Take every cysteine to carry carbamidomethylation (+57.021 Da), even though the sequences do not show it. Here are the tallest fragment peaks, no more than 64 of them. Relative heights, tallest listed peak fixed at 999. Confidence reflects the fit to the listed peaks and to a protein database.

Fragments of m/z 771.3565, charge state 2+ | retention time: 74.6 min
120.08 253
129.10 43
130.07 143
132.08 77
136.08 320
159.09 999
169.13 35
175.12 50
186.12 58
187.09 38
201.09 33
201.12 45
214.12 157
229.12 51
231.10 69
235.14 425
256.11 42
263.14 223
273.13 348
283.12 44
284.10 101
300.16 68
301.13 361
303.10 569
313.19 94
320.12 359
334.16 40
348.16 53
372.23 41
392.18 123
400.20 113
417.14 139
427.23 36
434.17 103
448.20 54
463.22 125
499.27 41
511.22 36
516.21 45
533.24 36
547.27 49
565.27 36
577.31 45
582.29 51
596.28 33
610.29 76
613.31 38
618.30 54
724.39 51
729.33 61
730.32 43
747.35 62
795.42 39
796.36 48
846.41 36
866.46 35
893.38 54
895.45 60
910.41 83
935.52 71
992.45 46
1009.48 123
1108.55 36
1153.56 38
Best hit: YVEAFWNVVNWD
Confidence: secure
Mods: none
Error: -0.2 ppm
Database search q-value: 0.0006
Protein match: Superoxide dismutase (sodA, Q0KE13)
Organism: Cupriavidus necator
Measured neutral mass: 1540.698 Da
Specificity: one end was not made by the enzyme
Interpreted peaks:
imm. F	120.08
imm. Y	136.08
imm. W	159.09
internal NV-CO	186.12
internal EA	201.09
internal VE-CO	201.12
internal NV	214.12
internal VE	229.12
a2	235.14
b2	263.14
internal WN-CO	273.13
internal VEA	300.16
internal WN	301.13
internal NVV	313.19
y2	320.12
internal FW	334.16
internal EAF	348.16
b3	392.18
internal WNV	400.20
y3-NH3	417.14
internal NVVN	427.23
y3	434.17
internal FWN	448.20
b4	463.22
internal WNVV	499.27
y4-NH3	516.21
y4	533.24
internal FWNV	547.27
a5	582.29
b5	610.29
b7-NH3	893.38
b7	910.41
b8-NH3	992.45
b8	1009.48
b9	1108.55

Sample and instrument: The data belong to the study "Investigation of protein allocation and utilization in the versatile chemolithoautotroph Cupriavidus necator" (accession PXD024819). The sample is from Cupriavidus necator H16. Experimental condition: strain: H16 (DSM 428); genome: GCA_000009285.2; material: whole cells; setting: chemostat steady state; medium: minimal medium, ammonium limitation (fructose carbon source); dilution rate: 0.20 per hour. Proteins were digested with trypsin. These are HCD spectra acquired on Q Exactive HF.